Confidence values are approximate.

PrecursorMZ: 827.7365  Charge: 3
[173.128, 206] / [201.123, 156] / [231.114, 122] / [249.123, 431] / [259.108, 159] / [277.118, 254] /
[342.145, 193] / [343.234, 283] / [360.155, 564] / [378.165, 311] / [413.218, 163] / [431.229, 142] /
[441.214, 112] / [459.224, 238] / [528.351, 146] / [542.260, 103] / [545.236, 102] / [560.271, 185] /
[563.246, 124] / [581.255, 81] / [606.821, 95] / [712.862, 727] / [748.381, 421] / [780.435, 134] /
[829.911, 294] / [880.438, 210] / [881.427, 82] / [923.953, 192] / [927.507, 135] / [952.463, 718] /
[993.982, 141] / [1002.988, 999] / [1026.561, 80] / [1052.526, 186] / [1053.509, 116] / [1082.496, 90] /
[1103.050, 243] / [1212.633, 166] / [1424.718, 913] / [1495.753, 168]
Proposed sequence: EFTVTGSTYAPDGEVFHDGKPVK
Estimated probability: 99%
Modified residues: none
Formula: C112H165N27O37
Mass error: +0.7 ppm
Intensity explained: 85%
Cleavages seen: 14 of 22
Order not fixed by the main ion series: E1-F2, P11-D12, G13-V15, H17-D18, G19-K20, P21-K23
Peak identities:
- 343.234: y3
- 528.351: y5
- 780.435: y7
- 927.507: y8
- 1212.633: y11
- 606.821: y11++
- 1424.718: y13
- 712.862: y13++
- 1495.753: y14
- 748.381: y14++
- 829.911: y15++
- 880.438: y16++
- 923.953: y17++
- 952.463: y18++
- 1002.988: y19++
- 1052.526: y20++
- 1103.050: y21++
- 277.118: b2
- 378.165: b3
- 993.982: y19-H2O++
- 259.108: b2-H2O
- 360.155: b3-H2O
- 459.224: b4-H2O
- 560.271: b5-H2O
- 249.123: a2
- 173.128: internal-TV-CO
- 201.123: internal-TV

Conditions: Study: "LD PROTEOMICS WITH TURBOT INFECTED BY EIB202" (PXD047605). Sample: Scophthalmus maximus. The sample: material: liver lipid droplets; time: 48 hours post-injection; treatment: PBS injection (control). The proteins underwent trypsin digestion. Note that the data were acquired on Q Exactive HF with HCD fragmentation.